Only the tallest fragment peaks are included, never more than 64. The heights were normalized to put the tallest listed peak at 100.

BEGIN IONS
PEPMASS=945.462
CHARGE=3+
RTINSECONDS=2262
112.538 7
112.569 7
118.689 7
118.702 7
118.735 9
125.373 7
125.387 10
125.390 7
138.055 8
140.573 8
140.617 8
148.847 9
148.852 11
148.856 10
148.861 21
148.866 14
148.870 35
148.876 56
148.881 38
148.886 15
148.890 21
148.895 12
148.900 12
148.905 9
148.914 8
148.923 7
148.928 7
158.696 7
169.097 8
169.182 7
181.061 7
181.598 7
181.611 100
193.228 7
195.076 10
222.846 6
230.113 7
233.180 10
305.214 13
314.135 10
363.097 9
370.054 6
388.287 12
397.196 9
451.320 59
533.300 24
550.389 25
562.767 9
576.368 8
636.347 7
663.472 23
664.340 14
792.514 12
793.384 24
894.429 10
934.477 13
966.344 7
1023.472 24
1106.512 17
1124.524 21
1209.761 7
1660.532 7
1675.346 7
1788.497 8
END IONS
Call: [+304.2071]-NNMETETLC[+57.0215]SDEDAQELVK[+304.2071]
Probability: 99%
Next best: none in contention
Elemental formula: C104[13C]14H194N26[15N]4O45S2
Theoretical neutral mass: 2833.3607 Da
Intensity explained: 30%
Organism: Homo sapiens
Observed mass: 2833.364 Da
Order not fixed by the main ion series: N1-N2, L8-Q15
Peak annotations:
y1+: 451.320
y2+: 550.389
b4+: 793.384
b6+: 1023.472
b2+: 533.300
y3+: 663.472
b7+: 1124.524
b7-H2O+: 1106.512
b3+: 664.340
intact tag: 305.214
y4+: 792.514
b5+: 894.429
int. C[+57.0215]SD: 363.097
a3+: 636.347

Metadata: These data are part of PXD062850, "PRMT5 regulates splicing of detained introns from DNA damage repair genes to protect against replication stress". This sample is of Homo sapiens origin. The sample: material: Merkel cell carcinoma cells. Protein cleavage by trypsin. Fragmentation was carried out by HCD, with Orbitrap Eclipse as the instrument.